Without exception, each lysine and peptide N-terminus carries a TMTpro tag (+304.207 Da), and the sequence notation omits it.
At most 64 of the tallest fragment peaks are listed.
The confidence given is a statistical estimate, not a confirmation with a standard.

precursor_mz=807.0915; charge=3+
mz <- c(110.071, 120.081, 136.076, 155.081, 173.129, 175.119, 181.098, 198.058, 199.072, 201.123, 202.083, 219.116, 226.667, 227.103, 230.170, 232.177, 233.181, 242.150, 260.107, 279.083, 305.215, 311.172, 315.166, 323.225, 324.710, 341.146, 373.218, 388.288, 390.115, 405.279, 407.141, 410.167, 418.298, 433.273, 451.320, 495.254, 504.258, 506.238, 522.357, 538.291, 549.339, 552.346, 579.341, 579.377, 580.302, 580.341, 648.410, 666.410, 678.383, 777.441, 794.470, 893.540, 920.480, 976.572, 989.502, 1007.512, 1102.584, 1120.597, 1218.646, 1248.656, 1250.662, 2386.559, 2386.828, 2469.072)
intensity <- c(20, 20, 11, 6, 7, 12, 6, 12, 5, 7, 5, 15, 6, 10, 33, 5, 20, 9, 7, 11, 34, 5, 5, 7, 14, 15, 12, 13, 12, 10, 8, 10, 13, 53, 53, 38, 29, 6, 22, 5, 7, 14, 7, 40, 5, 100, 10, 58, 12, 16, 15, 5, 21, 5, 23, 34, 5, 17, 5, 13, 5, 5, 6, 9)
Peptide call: QFPENSLQMM[+15.9949]VQSGAK (confidence 0.55) or QFPENSLQM[+15.9949]MVQSGAK (confidence 0.40)
Protein's organism: Homo sapiens | Observed mass: 2418.253 Da
Peak identities for the leading candidate: 580.341: b2 | 666.410: y4 | 433.273: b1 | 451.320: y1 | 579.377: y3 | 1007.512: b6 | 305.215: intact tag | 989.502: b6-H2O | 522.357: y2 | 920.480: b5 | 120.081: Imm-F | 1120.597: b7 | 777.441: y5-NH3 | 794.470: y5 | 341.146: int(PEN) | 552.346: a2 | 1248.656: b8 | 279.083: int(MM[+15.9949]) | 405.279: a1 | 227.103: int(PE) | 242.150: int(LQ) | 407.141: int(QMM[+15.9949]) | 260.107: int(QM) | 201.123: int(SL) | 173.129: int(SL-CO) | 893.540: y6 | 976.572: y7-CH4SO | 1102.584: b7-H2O | 202.083: int(NS) | 315.166: int(NSL)

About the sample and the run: Sample species: Homo sapiens. The proteins underwent trypsin digestion. Instrument: Orbitrap Exploris 480, HCD.